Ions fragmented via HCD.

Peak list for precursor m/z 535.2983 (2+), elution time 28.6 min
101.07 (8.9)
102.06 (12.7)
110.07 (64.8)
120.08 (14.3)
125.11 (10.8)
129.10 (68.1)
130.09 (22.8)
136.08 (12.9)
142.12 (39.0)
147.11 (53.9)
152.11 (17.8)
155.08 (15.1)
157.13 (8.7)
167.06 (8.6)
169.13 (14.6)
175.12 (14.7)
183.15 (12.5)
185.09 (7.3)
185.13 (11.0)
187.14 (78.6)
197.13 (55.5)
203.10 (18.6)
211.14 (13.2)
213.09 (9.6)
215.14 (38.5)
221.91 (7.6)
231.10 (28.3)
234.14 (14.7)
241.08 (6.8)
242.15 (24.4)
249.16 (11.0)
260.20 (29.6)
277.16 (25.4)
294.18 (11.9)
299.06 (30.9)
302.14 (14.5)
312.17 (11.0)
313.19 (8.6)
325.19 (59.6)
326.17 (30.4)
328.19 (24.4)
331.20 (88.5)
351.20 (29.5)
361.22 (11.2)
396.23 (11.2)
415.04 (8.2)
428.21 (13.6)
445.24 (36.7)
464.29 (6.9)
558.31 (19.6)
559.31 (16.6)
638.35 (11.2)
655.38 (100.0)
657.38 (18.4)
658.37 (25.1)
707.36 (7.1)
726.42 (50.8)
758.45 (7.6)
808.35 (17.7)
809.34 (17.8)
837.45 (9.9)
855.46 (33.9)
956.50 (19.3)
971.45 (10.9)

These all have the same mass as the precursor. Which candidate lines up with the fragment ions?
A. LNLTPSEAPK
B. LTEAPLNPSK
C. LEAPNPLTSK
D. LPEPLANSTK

Selected: B, LTEAPLNPSK.

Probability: 99%
Peaks accounted for: 102.06 imm. E, 129.10 y1-H2O, 130.09 y1-NH3, 147.11 y1, 183.15 PL-CO internal, 185.09 PS internal, 187.14 a2, 197.13 b2-H2O, 203.10 TE-CO internal, 211.14 PL internal, 213.09 TE-H2O internal, 215.14 b2, 231.10 TE internal, 234.14 y2, 302.14 TEA internal, 313.19 y3-H2O, 325.19 PLN internal, 326.17 b3-H2O, 328.19 y6++, 331.20 y3, 396.23 APLN internal, 428.21 y4-NH3, 445.24 y4, 638.35 y6-NH3, 655.38 y6, 726.42 y7, 837.45 y8-H2O, 855.46 y8, 956.50 y9